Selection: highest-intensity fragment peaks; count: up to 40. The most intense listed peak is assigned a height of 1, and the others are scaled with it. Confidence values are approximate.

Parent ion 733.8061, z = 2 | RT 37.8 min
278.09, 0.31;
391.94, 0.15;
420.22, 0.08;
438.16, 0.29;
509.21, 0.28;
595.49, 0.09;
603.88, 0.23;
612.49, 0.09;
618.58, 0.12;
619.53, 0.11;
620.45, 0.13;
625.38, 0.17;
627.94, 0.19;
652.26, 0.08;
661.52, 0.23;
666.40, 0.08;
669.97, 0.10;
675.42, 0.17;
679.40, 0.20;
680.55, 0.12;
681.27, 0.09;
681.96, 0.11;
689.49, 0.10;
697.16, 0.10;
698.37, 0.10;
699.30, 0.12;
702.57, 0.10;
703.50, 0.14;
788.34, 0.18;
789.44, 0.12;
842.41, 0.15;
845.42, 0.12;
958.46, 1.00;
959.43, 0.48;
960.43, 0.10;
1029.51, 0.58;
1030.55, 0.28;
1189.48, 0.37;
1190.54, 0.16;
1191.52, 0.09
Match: VTHGDDYGIAC(cam)C(cam)V, probability 0.99
Mods: carbamidomethylation on C11 and carbamidomethylation on C12 | Calculated mass: 1465.5966 Da | Precursor error: +0.7 ppm | Bond coverage: 6 of 12 | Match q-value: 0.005 | Termini: one end was not made by the enzyme
Fragment matches: 958.46 = b9, 1029.51 = b10, 959.43 = b9 13C, 1189.48 = b11, 278.09 = y2, 438.16 = y3, 509.21 = y4, 1030.55 = b10 13C, 679.40 = y6, 788.34 = b7, 625.38 = b6, 675.42 = b12^2 or y12-H2O^2, 1190.54 = b11 13C, 842.41 = y7, 845.42 = b8, 595.49 = b11^2, 420.22 = y3-H2O

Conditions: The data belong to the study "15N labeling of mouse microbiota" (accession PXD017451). Stool protein extracted with SDS/urea buffer; day 0 light sample spiked 1:1 into each 15N-labelled sample; in-solution trypsin digestion; LC-MS/MS on LTQ Orbitrap Elite. Experimental condition: organism: Mus musculus gut microbiota; material: stool; treatment: 15N-labelled diet; mixture: labelled sample plus unlabelled day 0 reference. Digest: trypsin. Acquisition: CID on LTQ Orbitrap Elite. Low-resolution MS/MS; allow 0.5 m/z on fragment masses.